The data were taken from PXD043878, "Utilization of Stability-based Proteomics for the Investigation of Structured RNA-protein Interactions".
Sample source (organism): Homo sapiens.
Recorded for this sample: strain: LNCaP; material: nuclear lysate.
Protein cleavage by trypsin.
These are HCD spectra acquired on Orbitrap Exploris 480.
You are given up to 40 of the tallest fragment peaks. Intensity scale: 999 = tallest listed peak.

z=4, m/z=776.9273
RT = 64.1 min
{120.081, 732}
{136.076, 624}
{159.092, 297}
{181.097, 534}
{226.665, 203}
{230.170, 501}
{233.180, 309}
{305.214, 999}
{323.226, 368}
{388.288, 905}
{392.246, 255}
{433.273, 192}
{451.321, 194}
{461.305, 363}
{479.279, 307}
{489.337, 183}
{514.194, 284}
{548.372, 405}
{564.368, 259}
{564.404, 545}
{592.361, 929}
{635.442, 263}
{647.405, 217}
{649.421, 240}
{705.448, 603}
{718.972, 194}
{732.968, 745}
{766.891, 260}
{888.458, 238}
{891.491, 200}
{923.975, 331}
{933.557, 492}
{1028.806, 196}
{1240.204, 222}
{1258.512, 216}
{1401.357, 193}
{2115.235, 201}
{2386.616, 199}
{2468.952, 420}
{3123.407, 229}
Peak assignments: 305.214 = intact tag, 592.361 = b3+, 732.968 = b8++, 705.448 = b4+, 564.404 = y2+, 933.557 = b6+, 479.279 = b2+, 159.092 = imm W, 514.194 = int. PWDD, 635.442 = y3+, 564.368 = a3+, 392.246 = b1+, 647.405 = int. DVK(+304.21)
Best candidate: (+304.21)-SSILLDVK(+304.21)PWDDETDM(+15.99)AK(+304.21)L
Probability: 90%
Also possible: nothing close
Modified residues: a TMTpro tag on the N-terminus, a TMTpro tag on K8, oxidation on M16 and a TMTpro tag on K18
Chemical formula: C120[13C]21H229N25[15N]6O43S
Explained intensity: 41%
Bond coverage: 8 of 18
Protein match: Elongation factor 1-beta (EEF1B2, P24534)
Location: 140-158
Protein's organism: Homo sapiens
Observed mass: 3103.680 Da
Order not fixed by the main ion series: L5-D6, V7-K8, P9-M16, K18-L19